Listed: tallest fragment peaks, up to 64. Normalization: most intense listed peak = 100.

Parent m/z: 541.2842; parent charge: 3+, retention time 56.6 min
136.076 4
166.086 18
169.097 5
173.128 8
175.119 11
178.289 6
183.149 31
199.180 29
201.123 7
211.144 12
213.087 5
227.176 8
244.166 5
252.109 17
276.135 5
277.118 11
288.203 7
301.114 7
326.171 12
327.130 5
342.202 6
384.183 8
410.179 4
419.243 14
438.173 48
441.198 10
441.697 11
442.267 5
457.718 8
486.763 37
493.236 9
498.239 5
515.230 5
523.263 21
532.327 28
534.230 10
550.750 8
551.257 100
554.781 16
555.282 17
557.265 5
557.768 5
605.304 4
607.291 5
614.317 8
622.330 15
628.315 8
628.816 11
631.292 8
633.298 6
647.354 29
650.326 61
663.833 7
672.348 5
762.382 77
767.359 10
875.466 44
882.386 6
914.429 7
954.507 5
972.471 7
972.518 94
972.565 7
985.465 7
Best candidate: HNGEIVPLDDIMLR
Assignment confidence: near certain, 99%
Mods: none
Elemental formula: C70H116N20O22S
Theoretical neutral mass: 1620.8294 Da
Explained intensity: 70%
Bonds covered: 11 of 13
From protein: Magnesium-transporting ATPase, P-type 1 (mgtA, P0ABB9)
Residues: 483-496
Order not fixed by the main ion series: H1-N2, G3-E4
Marked peaks: 175.119 (y1), 183.149 (int PL-CO), 211.144 (int PL), 252.109 (b2), 276.135 (b5 2+), 288.203 (y2), 301.114 (int NGE), 326.171 (int PLD), 342.202 (int EIV), 410.179 (a4), 419.243 (y3), 438.173 (b4), 441.198 (int PLDD), 486.763 (y8 2+), 523.263 (a5), 532.327 (y4), 534.230 (b5-NH3), 551.257 (b5), 622.330 (a6), 633.298 (b6-NH3), 647.354 (y5), 650.326 (b6), 762.382 (y6), 875.466 (y7), 954.507 (y8-H2O), 972.518 (y8)

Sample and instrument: Sampled organism(s): Escherichia coli. Cleaved with trypsin. The peptides were measured on Orbitrap Fusion Lumos.